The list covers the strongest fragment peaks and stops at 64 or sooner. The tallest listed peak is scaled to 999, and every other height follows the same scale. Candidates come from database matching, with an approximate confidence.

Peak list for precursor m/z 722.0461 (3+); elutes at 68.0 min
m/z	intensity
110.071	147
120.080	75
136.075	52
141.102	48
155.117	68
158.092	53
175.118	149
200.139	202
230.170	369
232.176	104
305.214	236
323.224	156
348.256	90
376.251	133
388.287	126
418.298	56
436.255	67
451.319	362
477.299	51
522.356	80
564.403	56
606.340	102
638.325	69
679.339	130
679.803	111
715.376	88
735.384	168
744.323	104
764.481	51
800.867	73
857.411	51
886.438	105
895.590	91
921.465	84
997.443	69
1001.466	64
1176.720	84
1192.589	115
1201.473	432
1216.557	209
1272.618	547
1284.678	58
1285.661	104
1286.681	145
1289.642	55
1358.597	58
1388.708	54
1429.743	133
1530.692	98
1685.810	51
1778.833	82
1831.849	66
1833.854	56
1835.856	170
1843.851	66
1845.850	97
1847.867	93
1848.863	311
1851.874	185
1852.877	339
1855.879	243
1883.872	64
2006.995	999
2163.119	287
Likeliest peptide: [TMTpro]-ATEEPSGTGSDELIK[TMTpro] + a sodium ion in place of a proton (+21.982 Da) (site open), 0.40
Precursor neutral mass: 2163.116 Da
Ion assignments: 451.32 [y1] | 564.40 [y2] | 1429.74 [y11] | 715.38 [y11(2+)] | 376.25 [b1] | 477.30 [b2] | 606.34 [b3] | 735.38 [b4] | 1358.60 [b11] | 348.26 [a1] | 305.21 [intact tag]

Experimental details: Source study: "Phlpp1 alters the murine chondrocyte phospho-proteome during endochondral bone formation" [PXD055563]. The sample derives from Mus musculus. Conditions of this sample: material: chondrocytes; extract: total protein (unenriched); fraction: 02. Protease used: trypsin. Instrument for these spectra: Orbitrap Fusion Lumos.